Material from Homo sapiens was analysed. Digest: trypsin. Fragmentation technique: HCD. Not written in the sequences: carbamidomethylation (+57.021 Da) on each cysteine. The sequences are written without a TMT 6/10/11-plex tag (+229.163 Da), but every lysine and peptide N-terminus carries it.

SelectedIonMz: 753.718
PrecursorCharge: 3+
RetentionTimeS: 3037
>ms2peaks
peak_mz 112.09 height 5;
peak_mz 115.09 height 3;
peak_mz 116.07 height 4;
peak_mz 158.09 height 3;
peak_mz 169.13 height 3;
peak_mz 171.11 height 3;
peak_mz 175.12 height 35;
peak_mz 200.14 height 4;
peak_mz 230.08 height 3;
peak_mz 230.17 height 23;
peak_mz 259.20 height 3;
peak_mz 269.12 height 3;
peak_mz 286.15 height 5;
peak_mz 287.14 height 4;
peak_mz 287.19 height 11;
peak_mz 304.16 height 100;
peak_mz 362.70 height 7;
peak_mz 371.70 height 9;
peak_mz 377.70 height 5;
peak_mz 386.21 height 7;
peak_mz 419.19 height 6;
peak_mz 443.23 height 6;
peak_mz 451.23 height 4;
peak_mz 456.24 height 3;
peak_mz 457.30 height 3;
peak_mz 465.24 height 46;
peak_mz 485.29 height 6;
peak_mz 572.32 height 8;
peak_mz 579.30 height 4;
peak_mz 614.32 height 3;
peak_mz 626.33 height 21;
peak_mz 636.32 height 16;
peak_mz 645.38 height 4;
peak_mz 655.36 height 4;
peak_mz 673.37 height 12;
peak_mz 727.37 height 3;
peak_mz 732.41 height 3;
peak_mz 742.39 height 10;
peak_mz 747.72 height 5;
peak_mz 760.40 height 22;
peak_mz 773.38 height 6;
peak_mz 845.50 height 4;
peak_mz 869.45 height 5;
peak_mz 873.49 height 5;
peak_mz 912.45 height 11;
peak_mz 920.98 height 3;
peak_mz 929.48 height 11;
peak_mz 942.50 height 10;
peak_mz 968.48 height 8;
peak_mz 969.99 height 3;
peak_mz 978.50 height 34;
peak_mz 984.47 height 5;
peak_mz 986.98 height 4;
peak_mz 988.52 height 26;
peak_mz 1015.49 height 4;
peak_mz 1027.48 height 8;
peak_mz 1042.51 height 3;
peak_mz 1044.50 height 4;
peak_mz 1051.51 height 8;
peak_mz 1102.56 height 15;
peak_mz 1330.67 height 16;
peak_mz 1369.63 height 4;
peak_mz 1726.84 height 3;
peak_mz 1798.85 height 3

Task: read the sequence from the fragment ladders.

Precursor (3+) at m/z 753.718: neutral mass 2258.132 Da.

y series, reading in from the C-terminus, initial value water plus a proton (19.018):
y1 175.12: +156.10 = R
y2 304.16: +129.04 = E
y3 419.19: +115.03 = D
y? 929.48: +510.29 = a stretch of undetermined residues
y? 1044.50: +115.02 = D
Last y ion to whole peptide (MH+): 1214.64 = a stretch of undetermined residues

b-ion ladder, read starting at the N-terminus, from a single proton (1.007):
b1 287.19: +286.18 = G with the terminal +229.16
b3 485.29: +198.10 = tentatively P + T, order unknown
b4 572.32: +87.03 = S
b5 673.37: +101.05 = T
b6 760.40: +87.03 = S
b7 873.49: +113.09 = L/I
b8 988.52: +115.03 = D
b9 1102.56: +114.04 = N
b11 1330.67: +228.11 = tentatively D + L/I, or E + V, or M + P, order unknown

Between the cleavages of b 1102.56 and y 1044.50, by the precursor mass: 113.09 = L/I

That gives G(198.10 Da)STSLDNLD(510.29 Da)DER; these steps do not settle the rest. I and L are not distinguished.

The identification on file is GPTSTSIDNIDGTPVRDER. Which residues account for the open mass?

Gap 198.10 -> PT (198.100)
Gap 510.29 -> GTPVR (510.291)
The whole peptide comes to 2258.134 Da, against 2258.132 measured.

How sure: confident
Peak labels: 175.12 (y(1)); 304.16 (y(2)); 419.19 (y(3)); 386.21 (y(6)^2); 929.48 (y(8)); 465.24 (y(8)^2); 1044.50 (y(9)); 579.30 (y(10)^2); 636.32 (y(11)^2); 986.98 (y(18)^2); 287.19 (b(1)); 485.29 (b(3)); 572.32 (b(4)); 673.37 (b(5)); 760.40 (b(6)); 873.49 (b(7)); 988.52 (b(8)); 1102.56 (b(9)); 1330.67 (b(11)); 920.98 (b(16)^2); 978.50 (b(17)^2); 158.09 (y(1)-17); 286.15 (y(2)-18); 287.14 (y(2)-17); 377.70 (y(6)-17^2); 912.45 (y(8)-17); 456.24 (y(8)-18^2); 1027.48 (y(9)-17); 1369.63 (y(12)-17); 655.36 (b(5)-18); 742.39 (b(6)-18); 969.99 (b(17)-17^2); 259.20 (a(1)); 457.30 (a(3)); 645.38 (a(5)); 732.41 (a(6)); 845.50 (a(7)); 747.72 (parent-18^3); 230.08 (internal-DN); 112.09 (R-17 immonium); 230.17 (tag ion)